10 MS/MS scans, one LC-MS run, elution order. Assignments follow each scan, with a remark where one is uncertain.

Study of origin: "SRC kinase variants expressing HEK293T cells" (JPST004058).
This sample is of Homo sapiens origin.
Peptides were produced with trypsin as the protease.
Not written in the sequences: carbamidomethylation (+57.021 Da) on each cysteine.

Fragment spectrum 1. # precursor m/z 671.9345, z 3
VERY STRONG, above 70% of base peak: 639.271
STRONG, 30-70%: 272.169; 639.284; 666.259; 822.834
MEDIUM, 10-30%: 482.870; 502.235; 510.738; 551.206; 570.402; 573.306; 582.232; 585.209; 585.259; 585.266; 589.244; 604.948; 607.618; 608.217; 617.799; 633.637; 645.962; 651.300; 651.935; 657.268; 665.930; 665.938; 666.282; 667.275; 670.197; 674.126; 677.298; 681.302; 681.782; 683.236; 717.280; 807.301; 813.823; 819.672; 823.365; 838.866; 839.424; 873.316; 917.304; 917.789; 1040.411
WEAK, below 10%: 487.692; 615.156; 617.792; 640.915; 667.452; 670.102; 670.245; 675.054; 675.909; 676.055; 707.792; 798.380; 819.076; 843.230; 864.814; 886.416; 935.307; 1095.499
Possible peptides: {"TERDT[Phospho]PGHGSGWAET[Phospho]PR": 0.75, "TERDT[Phospho]PGHGS[Phospho]GWAETPR": 0.05, "T[Phospho]ERDTPGHGSGWAET[Phospho]PR": 0.05}
Ions assigned, assuming the first: 272.169 (y2+), 582.232 (y4+), 1040.411 (y9+), 589.244 (y10++), 666.282 (y12++), 502.235 (b4+), 683.236 (b5+), 487.692 (b8++), 798.380 (y7-H3PO4+), 657.268 (y12-H2O++), 585.259 (b5-H3PO4+), 510.738 (b10-H3PO4++), 551.206 (b10-NH3++), 707.792 (b13-H2O++), 822.834 (b15-H3PO4++), 639.271 (parent-H3PO4+++), 665.930 (parent-H2O+++), 666.259 (parent-NH3+++)

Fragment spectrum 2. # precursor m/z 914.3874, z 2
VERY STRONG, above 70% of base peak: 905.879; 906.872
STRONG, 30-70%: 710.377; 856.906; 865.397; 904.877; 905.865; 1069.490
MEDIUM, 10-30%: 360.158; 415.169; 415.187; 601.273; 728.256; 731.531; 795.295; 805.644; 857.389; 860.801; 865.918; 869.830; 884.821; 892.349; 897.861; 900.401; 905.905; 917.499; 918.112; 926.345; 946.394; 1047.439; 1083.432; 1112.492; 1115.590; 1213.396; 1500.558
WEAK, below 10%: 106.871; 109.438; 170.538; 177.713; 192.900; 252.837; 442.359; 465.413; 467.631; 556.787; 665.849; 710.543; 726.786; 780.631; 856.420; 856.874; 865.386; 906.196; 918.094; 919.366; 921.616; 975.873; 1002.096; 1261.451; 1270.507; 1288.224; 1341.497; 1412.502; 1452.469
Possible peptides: {"QNTAWDTETS[Phospho]PRGER": 0.90}
Ions assigned: 1112.492 (y9+), 415.187 (b4+), 601.273 (b5+), 946.394 (b8+), 1047.439 (b9+), 865.397 (parent-H3PO4++), 905.879 (parent-NH3++)

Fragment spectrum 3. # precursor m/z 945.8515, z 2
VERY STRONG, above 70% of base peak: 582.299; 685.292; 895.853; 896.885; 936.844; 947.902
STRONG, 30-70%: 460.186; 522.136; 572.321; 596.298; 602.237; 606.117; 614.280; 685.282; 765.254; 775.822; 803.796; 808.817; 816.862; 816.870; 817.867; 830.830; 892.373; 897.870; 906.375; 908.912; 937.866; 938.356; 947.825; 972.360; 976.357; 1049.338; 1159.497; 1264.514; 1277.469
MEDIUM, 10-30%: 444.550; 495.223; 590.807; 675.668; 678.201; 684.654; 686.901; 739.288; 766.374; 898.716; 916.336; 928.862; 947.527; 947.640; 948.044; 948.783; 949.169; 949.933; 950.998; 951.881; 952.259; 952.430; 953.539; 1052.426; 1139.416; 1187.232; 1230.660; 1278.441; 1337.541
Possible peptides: {"Y[Phospho]YDSRPGGYGY[Phospho]GYGR": 0.35, "YY[Phospho]DSRPGGYGY[Phospho]GYGR": 0.25, "YY[Phospho]DSRPGGYGYGY[Phospho]GR": 0.15, "Y[Phospho]YDSRPGGYGYGY[Phospho]GR": 0.15}
Ions assigned, assuming the first: 972.360 (y8+), 685.292 (y12++), 522.136 (b3+), 765.254 (b5+), 976.357 (b8+), 1139.416 (b9+), 936.844 (parent-H2O++)

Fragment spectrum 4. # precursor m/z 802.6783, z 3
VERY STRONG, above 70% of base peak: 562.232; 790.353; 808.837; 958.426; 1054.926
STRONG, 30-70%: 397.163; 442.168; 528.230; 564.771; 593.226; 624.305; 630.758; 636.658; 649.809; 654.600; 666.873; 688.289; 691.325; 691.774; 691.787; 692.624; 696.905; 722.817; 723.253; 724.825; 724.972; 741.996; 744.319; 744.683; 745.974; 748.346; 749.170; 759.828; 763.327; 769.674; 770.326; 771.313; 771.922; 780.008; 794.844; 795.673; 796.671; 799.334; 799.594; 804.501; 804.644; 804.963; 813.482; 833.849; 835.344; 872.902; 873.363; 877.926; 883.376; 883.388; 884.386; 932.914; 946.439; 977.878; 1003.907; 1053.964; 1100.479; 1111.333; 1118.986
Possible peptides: {"VAQY[Phospho]VVREEEM[Oxidation]GEEEEVER": 0.90}
Ions assigned: 790.353 (y6+), 562.232 (y9++), 833.849 (y13++), 883.376 (y14++), 932.914 (y15++), 745.974 (y17+++), 744.319 (b12++), 808.837 (b13++), 873.363 (b14++), 958.426 (y8-H2O+), 796.671 (parent-H2O+++)

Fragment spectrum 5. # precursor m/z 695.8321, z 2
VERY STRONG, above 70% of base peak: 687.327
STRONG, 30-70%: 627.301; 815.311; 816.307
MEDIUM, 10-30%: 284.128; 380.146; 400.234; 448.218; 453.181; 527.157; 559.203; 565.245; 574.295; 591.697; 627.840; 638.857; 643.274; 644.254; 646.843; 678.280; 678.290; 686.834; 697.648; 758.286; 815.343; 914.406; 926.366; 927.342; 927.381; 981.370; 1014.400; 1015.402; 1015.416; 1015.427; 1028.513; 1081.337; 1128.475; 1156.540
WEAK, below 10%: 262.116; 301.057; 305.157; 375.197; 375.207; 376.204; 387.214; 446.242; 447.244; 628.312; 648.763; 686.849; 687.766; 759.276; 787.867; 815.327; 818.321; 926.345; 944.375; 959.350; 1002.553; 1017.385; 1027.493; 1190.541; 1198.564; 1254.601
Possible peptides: {"HPEIVGY[Phospho]SVPGR": 0.90}
Ions assigned: 815.343 (y7+), 914.406 (y8+), 1027.493 (y9+), 1156.540 (y10+), 627.301 (y11++), 646.843 (parent-H3PO4++), 686.834 (parent-H2O++), 687.327 (parent-NH3++)

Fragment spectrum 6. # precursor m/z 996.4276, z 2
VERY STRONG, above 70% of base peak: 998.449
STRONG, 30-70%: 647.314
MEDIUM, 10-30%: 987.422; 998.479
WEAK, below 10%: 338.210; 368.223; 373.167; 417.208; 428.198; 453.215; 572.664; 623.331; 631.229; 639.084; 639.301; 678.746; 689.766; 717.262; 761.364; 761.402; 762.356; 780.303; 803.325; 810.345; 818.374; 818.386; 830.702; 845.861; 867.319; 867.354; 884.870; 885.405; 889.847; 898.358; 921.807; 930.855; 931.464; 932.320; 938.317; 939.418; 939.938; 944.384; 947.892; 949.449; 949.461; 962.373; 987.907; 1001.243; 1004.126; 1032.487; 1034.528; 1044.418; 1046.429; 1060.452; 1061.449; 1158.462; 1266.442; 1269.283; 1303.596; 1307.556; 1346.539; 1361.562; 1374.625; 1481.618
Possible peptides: {"VDSAATS[Phospho]GYEIGNPPDYR": 0.35, "VDSAAT[Phospho]SGYEIGNPPDYR": 0.30, "VDSAATSGY[Phospho]EIGNPPDYR": 0.25}
Ions assigned, assuming the first: 453.215 (y3+), 647.314 (y5+), 761.364 (y6+), 818.374 (y7+), 931.464 (y8+), 810.345 (y14++), 845.861 (y15++), 373.167 (b4+), 987.422 (parent-H2O++), 987.907 (parent-NH3++)

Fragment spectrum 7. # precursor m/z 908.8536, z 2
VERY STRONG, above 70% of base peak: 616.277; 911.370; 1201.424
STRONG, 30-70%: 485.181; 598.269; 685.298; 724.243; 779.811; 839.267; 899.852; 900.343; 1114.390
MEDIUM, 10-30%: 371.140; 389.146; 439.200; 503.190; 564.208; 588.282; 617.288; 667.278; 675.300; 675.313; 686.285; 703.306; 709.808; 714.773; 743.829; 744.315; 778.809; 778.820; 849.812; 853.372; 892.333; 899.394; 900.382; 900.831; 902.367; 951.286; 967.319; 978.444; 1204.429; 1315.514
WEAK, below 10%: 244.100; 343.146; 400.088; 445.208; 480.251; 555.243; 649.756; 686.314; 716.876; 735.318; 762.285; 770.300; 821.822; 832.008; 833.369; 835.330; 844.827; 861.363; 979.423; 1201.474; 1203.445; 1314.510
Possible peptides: {"EMQNLSFQDCY[Phospho]SSK": 0.99}
Ions assigned: 564.208 (y4+), 724.243 (y5+), 839.267 (y6+), 967.319 (y7+), 1114.390 (y8+), 1201.424 (y9+), 1314.510 (y10+), 714.773 (y11++), 778.809 (y12++), 389.146 (b3+), 503.190 (b4+), 616.277 (b5+), 703.306 (b6+), 978.444 (b8+), 770.300 (y12-NH3++), 835.330 (y13-H2O++), 371.140 (b3-H2O+), 485.181 (b4-H2O+), 598.269 (b5-H2O+), 685.298 (b6-H2O+), 686.285 (b6-NH3+), 588.282 (a5+), 675.313 (a6+), 899.852 (parent-H2O++), 900.343 (parent-NH3++), 1315.514 (y10+ iso1)

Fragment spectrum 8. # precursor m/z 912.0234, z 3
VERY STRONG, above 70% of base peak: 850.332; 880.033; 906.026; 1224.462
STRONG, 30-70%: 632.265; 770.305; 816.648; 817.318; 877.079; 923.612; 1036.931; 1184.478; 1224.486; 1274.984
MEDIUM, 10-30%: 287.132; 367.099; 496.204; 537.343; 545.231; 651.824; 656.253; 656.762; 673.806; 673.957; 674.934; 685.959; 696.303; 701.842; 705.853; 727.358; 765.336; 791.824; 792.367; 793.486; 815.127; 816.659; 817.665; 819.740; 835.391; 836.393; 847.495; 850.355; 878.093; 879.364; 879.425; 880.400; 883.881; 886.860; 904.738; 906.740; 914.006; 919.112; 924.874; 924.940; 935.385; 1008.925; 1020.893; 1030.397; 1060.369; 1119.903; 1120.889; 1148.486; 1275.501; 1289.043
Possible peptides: {"GQTPLTEGS[Phospho]EDLDGHS[Phospho]DPEESFAR": 0.40, "GQTPLT[Phospho]EGSEDLDGHS[Phospho]DPEESFAR": 0.40, "GQT[Phospho]PLTEGSEDLDGHS[Phospho]DPEESFAR": 0.05}
Ions assigned, assuming the first: 835.391 (y7+), 656.253 (y11++), 770.305 (y13++), 1224.462 (y21++), 816.648 (y21+++), 1274.984 (y22++), 850.332 (y22+++), 287.132 (b3+), 727.358 (b7+), 879.364 (parent-H3PO4+++)

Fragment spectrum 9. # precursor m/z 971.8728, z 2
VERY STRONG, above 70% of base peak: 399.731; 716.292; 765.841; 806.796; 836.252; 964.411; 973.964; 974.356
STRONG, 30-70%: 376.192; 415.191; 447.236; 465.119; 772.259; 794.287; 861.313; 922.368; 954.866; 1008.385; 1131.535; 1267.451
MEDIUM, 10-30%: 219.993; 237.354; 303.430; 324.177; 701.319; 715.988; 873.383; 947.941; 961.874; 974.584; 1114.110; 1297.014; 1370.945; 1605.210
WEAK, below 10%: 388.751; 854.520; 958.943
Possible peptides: {"CSGCDEIIFAEDY[Phospho]QR": 0.60}
Ions assigned: 861.313 (y6+), 1008.385 (y7+), 465.119 (b4+), 772.259 (y5-H2O+)

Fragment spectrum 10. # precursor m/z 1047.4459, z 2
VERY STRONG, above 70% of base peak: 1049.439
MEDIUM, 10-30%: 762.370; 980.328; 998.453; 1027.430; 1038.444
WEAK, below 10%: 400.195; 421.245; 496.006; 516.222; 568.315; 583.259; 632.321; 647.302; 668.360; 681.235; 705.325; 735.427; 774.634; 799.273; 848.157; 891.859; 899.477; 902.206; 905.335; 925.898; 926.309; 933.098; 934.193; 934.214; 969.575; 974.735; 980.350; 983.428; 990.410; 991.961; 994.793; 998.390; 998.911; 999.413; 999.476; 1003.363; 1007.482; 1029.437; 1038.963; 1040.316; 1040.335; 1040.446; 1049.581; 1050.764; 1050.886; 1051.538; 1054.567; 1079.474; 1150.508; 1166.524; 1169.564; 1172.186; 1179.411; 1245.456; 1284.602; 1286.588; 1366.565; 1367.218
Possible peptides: {"AGDRNS[Phospho]EDDGVVMTFSSVK": 0.90}
Ions assigned: 668.360 (y6+), 1054.567 (y10+), 1169.564 (y11+), 1284.602 (y12+), 925.898 (y16++), 983.428 (y17++), 400.195 (b4+), 681.235 (b6+), 1040.335 (b9+), 583.259 (b6-H3PO4+), 1179.411 (b11-NH3+), 998.453 (parent-H3PO4++), 1038.444 (parent-H2O++)